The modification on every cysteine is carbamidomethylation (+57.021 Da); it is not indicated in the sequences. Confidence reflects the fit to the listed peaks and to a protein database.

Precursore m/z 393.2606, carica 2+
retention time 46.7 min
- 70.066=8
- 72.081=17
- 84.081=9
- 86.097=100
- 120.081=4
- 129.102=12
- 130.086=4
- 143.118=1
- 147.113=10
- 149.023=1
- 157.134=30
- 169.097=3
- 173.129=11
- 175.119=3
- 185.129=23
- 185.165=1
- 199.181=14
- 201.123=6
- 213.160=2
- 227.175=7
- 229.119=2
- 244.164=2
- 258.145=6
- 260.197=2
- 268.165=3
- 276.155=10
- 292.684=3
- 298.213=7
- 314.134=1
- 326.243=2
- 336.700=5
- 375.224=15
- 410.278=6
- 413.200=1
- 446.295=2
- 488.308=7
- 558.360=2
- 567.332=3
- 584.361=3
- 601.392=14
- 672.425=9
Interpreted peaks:
y1 +K 147.113
y2 +E 276.155
y3 +V 375.224
y4 +I 488.308
y5 +L 601.392
y6 +A 672.425
b2 +LA 185.129
b3 +L 298.213
y1-H2O 129.102
y1-NH3 130.086
y2-H2O 258.145
y5-NH3 584.361
y5-NH3 2+ 292.684
a2 157.134
int IV-CO 185.165
int LI-CO 199.181
int VE-CO 201.123
int IV 213.160
int LI 227.175
int VE 229.119
int LIV 326.243
V immonium 72.081
K-NH3 immonium 84.081
L/I immonium 86.097
Leading candidate: LALIVEK (90%); alternatively IAIIVEK (10%)
I/L variants: identical fragment masses.
Calculated monoisotopic mass: 784.5058 Da | Precursor error: +1.0 ppm | Cleavages seen: 6 of 6 | Observed mass: 784.507 Da

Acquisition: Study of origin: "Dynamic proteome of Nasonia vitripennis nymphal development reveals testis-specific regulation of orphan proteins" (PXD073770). Species sampled: Nasonia vitripennis. Protease: trypsin. Data acquired on Q Exactive HF.